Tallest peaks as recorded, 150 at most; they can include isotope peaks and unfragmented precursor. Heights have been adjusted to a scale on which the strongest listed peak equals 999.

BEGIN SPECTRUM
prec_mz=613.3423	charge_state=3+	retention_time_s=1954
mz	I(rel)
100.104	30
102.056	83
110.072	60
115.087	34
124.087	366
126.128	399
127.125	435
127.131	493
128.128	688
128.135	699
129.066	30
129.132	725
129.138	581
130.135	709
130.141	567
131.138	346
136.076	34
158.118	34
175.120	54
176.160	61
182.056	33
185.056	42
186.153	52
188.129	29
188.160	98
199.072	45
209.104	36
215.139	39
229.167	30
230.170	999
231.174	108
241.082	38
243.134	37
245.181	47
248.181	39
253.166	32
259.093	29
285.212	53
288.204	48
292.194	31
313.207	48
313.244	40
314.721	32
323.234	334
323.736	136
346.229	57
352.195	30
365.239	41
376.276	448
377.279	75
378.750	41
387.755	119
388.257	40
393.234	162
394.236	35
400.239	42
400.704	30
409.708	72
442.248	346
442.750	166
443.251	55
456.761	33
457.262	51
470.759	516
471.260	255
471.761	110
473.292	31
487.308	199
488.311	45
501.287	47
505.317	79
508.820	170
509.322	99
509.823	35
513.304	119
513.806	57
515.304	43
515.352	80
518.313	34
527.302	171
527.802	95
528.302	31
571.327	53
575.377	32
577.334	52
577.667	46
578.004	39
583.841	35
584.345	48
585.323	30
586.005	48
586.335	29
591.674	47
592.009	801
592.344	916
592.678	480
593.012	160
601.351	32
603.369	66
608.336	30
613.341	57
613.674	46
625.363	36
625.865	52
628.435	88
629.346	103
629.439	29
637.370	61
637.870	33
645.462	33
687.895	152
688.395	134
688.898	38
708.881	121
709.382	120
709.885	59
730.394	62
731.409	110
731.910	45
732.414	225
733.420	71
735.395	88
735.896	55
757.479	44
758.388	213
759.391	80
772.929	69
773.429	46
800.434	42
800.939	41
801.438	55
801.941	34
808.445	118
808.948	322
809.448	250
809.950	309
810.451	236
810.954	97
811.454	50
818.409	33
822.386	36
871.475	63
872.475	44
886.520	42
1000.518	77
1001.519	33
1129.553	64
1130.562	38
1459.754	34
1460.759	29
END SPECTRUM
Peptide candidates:
1) (tmt)-M(ox)STQELEELRK(tmt) (confidence 0.99)
Modifications: a TMT 6/10/11-plex tag on the N-terminus, oxidation on M1 and a TMT 6/10/11-plex tag on K11; Chemical formula: C72[13C]8H138N18[15N]2O26S; Mass error: +1.6 ppm; Share of listed intensity explained: 62%; Cleavages seen: 7 of 10; Source protein: Gamma-tubulin complex component 2 (Tubgcp2, Q921G8); Protein positions: 129-139; Species: Mus musculus; Residues whose order the peaks leave open: Q4-E5, L6-E7, L9-R10
Matched peaks: 102.06: Imm-E, 126.13: reporter ion, 127.13: reporter ion, 127.13: reporter ion, 128.13: reporter ion, 128.14: reporter ion, 129.13: reporter ion, 129.14: reporter ion, 130.14: reporter ion, 130.14: reporter ion, 131.14: reporter ion, 230.17: intact tag, 231.17: intact tag iso1, 314.72: y3-NH3 2+, 323.23: y3 2+, 323.74: y3 2+ iso1, 376.28: y1, 377.28: y1 iso1, 378.75: y4-H2O 2+, 387.76: y4 2+, 388.26: y4 2+ iso1, 400.24: b2-CH4SO, 501.29: b3-CH4SO, 508.82: y6 2+, 509.32: y6 2+ iso1, 509.82: y6 2+ iso2, 515.35: y2-NH3, 592.01: precursor-CH4SO 3+, 592.34: precursor-CH4SO 3+ iso1, 592.68: precursor-CH4SO 3+ iso2, 593.01: precursor-CH4SO 3+ iso3, 613.34: precursor 3+, 613.67: precursor 3+ iso1, 628.44: y3-NH3, 629.35: b4-CH4SO, 629.44: y3-NH3 iso1, 637.37: y8 2+, 637.87: y8 2+ iso1, 645.46: y3, 687.90: y9 2+, 688.40: y9 2+ iso1, 688.90: y9 2+ iso2, 731.41: y10 2+, 731.91: y10 2+ iso1, 757.48: y4-NH3, 758.39: b5-CH4SO, 759.39: b5-CH4SO iso1, 822.39: b5, 871.48: b6-CH4SO, 872.48: b6-CH4SO iso1, 886.52: y5-NH3, 1000.52: b7-CH4SO, 1001.52: b7-CH4SO iso1, 1129.55: b8-CH4SO, 1130.56: b8-CH4SO iso1

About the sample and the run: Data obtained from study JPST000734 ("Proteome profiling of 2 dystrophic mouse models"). Organism(s): Mus musculus. The sample: strain: C57BL/6 background; material: tibialis anterior muscle; health: mixed: healthy and Duchenne muscular dystrophy models; time: 16 weeks of age; multiplexed genotypes: wild type, mdx, mdx52 (3 mice each); fraction: IEF fraction 71. The proteins were cleaved with trypsin. Spectra were recorded on Q Exactive using HCD fragmentation.